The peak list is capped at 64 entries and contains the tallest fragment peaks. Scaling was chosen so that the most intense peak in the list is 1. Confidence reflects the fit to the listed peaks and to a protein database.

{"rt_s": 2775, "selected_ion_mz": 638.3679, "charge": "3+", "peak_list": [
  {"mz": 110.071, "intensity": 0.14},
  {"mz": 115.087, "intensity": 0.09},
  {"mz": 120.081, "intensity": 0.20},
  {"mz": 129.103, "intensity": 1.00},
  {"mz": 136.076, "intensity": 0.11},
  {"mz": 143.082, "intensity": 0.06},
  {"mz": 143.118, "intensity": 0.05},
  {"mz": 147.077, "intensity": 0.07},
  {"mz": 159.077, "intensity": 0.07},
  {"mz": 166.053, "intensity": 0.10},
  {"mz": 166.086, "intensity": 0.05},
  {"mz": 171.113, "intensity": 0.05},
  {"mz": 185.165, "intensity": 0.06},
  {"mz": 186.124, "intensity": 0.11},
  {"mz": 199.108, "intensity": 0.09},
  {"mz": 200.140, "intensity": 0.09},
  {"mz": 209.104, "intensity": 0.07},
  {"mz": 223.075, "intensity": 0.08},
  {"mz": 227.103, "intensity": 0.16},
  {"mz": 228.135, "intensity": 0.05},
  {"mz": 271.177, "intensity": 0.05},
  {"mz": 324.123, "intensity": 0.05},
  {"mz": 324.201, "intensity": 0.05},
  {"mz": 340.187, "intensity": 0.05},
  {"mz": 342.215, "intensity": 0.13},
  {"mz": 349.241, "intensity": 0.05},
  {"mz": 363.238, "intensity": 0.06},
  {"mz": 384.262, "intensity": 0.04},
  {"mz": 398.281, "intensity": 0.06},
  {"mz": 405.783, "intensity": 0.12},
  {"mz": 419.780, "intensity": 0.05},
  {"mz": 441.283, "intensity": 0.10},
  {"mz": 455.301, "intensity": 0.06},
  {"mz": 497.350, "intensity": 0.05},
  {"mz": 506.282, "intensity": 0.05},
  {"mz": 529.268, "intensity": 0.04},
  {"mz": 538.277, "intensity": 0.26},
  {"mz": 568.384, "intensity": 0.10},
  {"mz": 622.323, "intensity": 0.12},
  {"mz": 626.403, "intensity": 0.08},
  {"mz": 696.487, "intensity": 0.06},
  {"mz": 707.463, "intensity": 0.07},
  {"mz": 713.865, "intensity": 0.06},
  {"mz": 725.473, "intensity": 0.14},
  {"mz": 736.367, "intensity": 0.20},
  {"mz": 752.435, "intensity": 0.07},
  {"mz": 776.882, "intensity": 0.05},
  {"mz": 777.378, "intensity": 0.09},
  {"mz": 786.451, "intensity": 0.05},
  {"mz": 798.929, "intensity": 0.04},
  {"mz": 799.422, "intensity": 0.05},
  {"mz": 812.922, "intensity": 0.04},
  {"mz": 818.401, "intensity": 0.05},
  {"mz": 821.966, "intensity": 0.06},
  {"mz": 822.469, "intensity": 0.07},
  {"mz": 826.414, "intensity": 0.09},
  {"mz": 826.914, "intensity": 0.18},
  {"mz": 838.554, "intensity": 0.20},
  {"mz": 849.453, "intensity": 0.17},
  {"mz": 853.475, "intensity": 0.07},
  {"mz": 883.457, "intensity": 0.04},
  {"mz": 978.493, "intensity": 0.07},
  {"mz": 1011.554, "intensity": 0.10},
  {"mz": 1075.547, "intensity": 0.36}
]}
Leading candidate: AAKAVGKVIPELNGKLTGM[+15.9949]
Confidence in the match: weak
Alternatives: AAKAVGKVLPELNGKLTGM[+15.9949] - weak
Leucine and isoleucine cannot be told apart here.
Neutral mass: 1912.082 Da
Fragment annotation under the best match: y1 (166.05), y2 (223.08), y3 (324.12), y6 (622.32), y7 (736.37), y8 (849.45), y9 (978.49), y10 (1075.55), y10^2 (538.28), y15^2 (786.45), y16^2 (821.97), b2 (143.08), b3 (271.18), b4 (342.22), b5 (441.28), b7 (626.40), b8 (725.47), b8^2 (363.24), b9 (838.55), b9^2 (419.78), y2-64 (159.08), y10-64 (1011.55), y10-64^2 (506.28), y10-18^2 (529.27), b4-18 (324.20), b8-18 (707.46), a2 (115.09), int(AVG) (228.14), int(IPE) (340.19), int(VGKV) (384.26), y16^2 13C (822.47)

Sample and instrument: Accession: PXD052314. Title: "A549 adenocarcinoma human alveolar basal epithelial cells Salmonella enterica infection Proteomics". The study's record names Escherichia coli and Homo sapiens. The sample: strain: A549; material: cells. Enzyme field: none; sample not digested. Fragmentation: HCD; instrument: Orbitrap Exploris 480.